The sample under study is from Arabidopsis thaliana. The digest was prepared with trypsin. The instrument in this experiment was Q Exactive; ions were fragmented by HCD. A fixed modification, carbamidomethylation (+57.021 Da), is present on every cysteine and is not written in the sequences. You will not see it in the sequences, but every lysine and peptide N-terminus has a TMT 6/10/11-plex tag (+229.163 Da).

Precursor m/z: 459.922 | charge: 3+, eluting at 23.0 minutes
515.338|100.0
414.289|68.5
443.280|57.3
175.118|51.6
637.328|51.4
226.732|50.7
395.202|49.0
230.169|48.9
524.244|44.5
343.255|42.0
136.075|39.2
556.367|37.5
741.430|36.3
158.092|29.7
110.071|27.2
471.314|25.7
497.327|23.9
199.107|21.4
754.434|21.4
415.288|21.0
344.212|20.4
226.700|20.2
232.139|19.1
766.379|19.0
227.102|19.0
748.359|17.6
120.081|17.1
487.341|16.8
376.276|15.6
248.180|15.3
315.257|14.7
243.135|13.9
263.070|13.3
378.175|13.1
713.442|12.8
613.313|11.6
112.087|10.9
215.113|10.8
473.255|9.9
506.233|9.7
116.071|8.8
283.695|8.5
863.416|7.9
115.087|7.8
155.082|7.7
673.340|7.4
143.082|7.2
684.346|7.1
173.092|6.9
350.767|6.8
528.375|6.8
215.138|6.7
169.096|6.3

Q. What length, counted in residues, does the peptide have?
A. 10 residues.

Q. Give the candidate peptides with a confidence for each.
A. LATPELEYGR - 0.99

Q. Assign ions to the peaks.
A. 112.087 immonium R-NH3 | 136.075 immonium Y | 155.082 int(AT-H2O) | 158.092 y1-NH3 | 173.092 int(AT) | 175.118 y1 | 199.107 int(TP) | 215.113 y2-NH3 | 215.138 int(EL-CO) | 227.102 int(PE) | 230.169 intact tag | 232.139 y2 | 243.135 int(EL) | 315.257 a1 | 343.255 b1 | 378.175 y3-NH3 | 395.202 y3 | 414.289 b2 | 415.288 b2+i | 487.341 a3 | 497.327 b3-H2O | 506.233 y4-H2O | 515.338 b3 | 524.244 y4 | 637.328 y5 | 713.442 a5 | 741.430 b5 | 748.359 y6-H2O | 863.416 y7

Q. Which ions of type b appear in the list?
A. b1, b2, b3 and b5.

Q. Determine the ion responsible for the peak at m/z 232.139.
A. For m/z 232.139, the assignment is y2: the last 2 residues (GR), charge 1+.

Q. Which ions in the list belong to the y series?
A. y1, y2, y3, y4, y5 and y7.